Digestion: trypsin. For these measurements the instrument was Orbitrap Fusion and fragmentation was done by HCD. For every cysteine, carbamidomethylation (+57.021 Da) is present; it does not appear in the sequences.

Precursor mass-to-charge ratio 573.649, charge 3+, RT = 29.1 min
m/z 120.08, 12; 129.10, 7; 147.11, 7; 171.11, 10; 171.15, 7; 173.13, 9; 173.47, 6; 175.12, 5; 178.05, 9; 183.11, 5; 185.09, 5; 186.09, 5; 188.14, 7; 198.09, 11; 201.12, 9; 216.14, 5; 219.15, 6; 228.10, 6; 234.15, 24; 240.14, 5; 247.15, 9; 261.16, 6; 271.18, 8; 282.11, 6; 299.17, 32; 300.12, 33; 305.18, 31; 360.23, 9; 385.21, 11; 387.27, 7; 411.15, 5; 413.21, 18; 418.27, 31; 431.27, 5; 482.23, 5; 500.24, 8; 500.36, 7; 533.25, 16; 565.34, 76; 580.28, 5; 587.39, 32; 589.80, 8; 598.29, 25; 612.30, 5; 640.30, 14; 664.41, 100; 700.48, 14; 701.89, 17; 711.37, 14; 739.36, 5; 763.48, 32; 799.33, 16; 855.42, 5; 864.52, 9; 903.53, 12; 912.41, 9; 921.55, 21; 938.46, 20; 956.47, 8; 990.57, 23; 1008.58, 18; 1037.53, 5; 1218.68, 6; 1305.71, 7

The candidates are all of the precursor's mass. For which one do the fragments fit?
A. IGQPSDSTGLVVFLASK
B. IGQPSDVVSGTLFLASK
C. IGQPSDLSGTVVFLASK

Candidate C: IGQPSDLSGTVVFLASK. b and y ions that find a matching peak: 11 for A, 8 for B and 16 for C.

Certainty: very strong, 99%
Ions assigned: 120.08: immonium F | 129.10: y1-H2O | 147.11: y1 | 171.11: b2 | 185.09: internal PS | 186.09: internal GQ | 201.12: y4-NH3 2+ | 216.14: y2-H2O | 219.15: internal VF-CO | 234.15: y2 | 247.15: internal VF | 261.16: internal FL | 271.18: a3 | 282.11: internal PSD-H2O | 299.17: b3 | 300.12: internal PSD | 305.18: y3 | 360.23: internal VFL | 413.21: internal PSDL | 418.27: y4 | 431.27: internal VFLA | 500.24: internal PSDLS | 565.34: y5 | 580.28: b6-H2O | 598.29: b6 | 664.41: y6 | 701.89: y14-H2O 2+ | 711.37: b7 | 763.48: y7 | 855.42: b9 | 864.52: y8 | 903.53: y9-H2O | 921.55: y9 | 938.46: b10-H2O | 956.47: b10 | 990.57: y10-H2O | 1008.58: y10 | 1037.53: b11-H2O | 1218.68: y12-H2O | 1305.71: y13-H2O